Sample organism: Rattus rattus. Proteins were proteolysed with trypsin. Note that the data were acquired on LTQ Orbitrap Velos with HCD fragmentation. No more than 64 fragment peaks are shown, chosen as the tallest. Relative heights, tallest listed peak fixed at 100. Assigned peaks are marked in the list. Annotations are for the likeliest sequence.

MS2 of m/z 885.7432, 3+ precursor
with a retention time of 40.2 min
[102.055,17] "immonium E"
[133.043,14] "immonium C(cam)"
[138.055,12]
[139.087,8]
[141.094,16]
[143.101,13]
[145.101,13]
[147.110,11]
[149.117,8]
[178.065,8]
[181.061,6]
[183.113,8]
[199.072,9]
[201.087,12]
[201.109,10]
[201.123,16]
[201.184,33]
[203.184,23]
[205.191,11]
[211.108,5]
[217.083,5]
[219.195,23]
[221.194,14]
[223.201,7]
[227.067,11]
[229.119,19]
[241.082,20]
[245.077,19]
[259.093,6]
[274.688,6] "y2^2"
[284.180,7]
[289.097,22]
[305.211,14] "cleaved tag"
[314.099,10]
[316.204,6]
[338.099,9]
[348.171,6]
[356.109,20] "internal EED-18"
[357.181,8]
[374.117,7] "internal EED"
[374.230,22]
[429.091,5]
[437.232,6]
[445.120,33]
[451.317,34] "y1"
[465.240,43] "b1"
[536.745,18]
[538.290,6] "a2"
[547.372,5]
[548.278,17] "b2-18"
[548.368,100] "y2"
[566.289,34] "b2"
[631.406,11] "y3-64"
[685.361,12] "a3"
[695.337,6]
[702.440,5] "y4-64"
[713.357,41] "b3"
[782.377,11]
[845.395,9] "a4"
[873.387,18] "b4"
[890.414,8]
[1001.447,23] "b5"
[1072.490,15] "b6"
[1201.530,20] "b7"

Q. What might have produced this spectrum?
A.
  [iTRAQ8plex]-C[Carbamidomethyl]TFC[Carbamidomethyl]QAEVEEDESAM[Oxidation]PK[iTRAQ8plex] (confidence 0.99)